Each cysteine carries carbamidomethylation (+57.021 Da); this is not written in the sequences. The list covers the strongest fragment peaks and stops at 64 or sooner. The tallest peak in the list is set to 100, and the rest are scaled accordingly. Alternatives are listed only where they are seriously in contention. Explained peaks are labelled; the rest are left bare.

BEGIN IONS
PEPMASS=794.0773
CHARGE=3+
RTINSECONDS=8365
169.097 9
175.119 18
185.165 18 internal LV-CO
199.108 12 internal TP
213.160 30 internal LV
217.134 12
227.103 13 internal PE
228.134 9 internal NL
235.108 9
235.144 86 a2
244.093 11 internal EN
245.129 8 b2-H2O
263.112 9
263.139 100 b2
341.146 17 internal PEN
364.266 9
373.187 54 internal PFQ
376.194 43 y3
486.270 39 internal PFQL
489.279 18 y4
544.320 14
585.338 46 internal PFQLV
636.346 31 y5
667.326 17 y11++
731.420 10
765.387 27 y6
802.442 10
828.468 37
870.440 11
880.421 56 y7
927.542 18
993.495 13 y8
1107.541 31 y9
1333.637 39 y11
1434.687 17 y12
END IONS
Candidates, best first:
  VYVPFQLVTPENLDEFLSRN (0.99)
Molecular formula: C110H166N26O33
Monoisotopic mass: 2379.2111 Da
Error: -0.4 ppm
Share of listed intensity explained: 82%
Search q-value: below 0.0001
Protein's organism: Paracoccus denitrificans
Observed mass: 2379.210 Da
Residues the ladder does not order: V1-Y2, V3-V8, P10-E11, S18-N20

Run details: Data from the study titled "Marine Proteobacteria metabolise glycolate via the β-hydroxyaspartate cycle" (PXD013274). The sample was prepared from Paracoccus denitrificans PD1222. Recorded for this sample: strain: PD1222; material: cells; time: mid-exponential phase; extract: SDS lysate, tryptic peptides (SP3). enzyme=trypsin. Instrument for these spectra: Q Exactive.